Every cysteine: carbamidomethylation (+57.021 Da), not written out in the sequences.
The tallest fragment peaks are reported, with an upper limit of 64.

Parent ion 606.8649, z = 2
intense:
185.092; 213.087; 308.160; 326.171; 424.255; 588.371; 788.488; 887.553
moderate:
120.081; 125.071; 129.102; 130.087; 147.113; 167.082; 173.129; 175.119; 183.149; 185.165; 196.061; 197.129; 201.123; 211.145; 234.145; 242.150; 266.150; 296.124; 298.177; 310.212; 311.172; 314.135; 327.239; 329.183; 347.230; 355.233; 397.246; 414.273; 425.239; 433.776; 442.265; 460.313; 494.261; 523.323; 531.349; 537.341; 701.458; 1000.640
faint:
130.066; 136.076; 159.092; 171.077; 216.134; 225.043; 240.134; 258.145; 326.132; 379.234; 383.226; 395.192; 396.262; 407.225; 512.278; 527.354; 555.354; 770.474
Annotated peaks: y1-H2O (129.102), y1-NH3 (130.087), y1 (147.113), SI-CO internal (173.129), PL-CO internal (183.149), a2 (185.092), SI internal (201.123), PL internal (211.145), b2 (213.087), y2-H2O (216.134), y2 (234.145), SIG-H2O internal (240.134), IGA internal (242.150), SIG internal (258.145), a3 (298.177), b3-H2O (308.160), PLV internal (310.212), b3 (326.171), SIGA internal (329.183), y3 (347.230), IGAL internal (355.233), a4 (397.246), b4-H2O (407.225), b4 (425.239), y4 (460.313), b5-H2O (494.261), y5 (531.349), y6 (588.371), y7 (701.458), y8-H2O (770.474), y8 (788.488), y9 (887.553), y10 (1000.640)
Proposed sequence: DPLVSIGALISK
Estimated confidence: 99%
Modified residues: none
Elemental formula: C55H97N13O17
Intensity explained: 73%
Bond coverage: 10 of 11
Protein's organism: Homo sapiens
Order not shown by the fragments: D1-P2

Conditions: The sample was obtained from Homo sapiens. Fragmented by HCD.